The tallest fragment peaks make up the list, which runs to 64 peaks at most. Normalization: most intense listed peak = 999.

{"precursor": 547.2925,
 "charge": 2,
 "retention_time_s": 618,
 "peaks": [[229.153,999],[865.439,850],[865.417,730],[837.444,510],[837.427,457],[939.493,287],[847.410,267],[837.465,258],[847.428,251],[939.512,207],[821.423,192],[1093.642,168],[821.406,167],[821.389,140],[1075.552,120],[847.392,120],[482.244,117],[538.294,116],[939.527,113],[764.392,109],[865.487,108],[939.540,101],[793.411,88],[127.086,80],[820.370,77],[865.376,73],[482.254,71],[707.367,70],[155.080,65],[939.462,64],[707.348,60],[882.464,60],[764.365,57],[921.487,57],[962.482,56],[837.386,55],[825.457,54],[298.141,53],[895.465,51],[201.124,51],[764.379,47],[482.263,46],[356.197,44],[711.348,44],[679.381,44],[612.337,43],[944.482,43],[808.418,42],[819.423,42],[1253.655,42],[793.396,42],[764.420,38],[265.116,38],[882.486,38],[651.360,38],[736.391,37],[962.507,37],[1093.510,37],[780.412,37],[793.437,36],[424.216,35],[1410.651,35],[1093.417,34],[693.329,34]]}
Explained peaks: y2 +PL (229.15), y7 (612.34), y9 +GR (825.46), y10 +G (882.49), y11 +G (939.49), b2 +GP (155.08), b6 (482.24), b9 +PGA (707.37), b10 +G (764.38), b11 +T (865.42), b12 +P (962.48), y9-NH3 (808.42), y10-NH3 (865.44), y11-H2O (921.49), b11-H2O (847.41), b11-H2O++ (424.22), b12-H2O (944.48), a2 (127.09), a11 (837.43), parent-H2O++ (538.29)
Best candidate: GPGGGRPGAGTPL - 99%
Mods: none
Molecular formula: C46H76N16O15
Share of listed intensity explained: 52%
Measured neutral mass: 1092.570 Da
Residues whose order the peaks leave open: G1-P2, G5-R6, P7-A9

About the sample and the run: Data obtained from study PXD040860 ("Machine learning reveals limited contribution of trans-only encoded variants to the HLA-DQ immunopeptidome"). Sampled organism(s): Homo sapiens. No protease was used to prepare these peptides. The instrument used was TripleTOF 5600.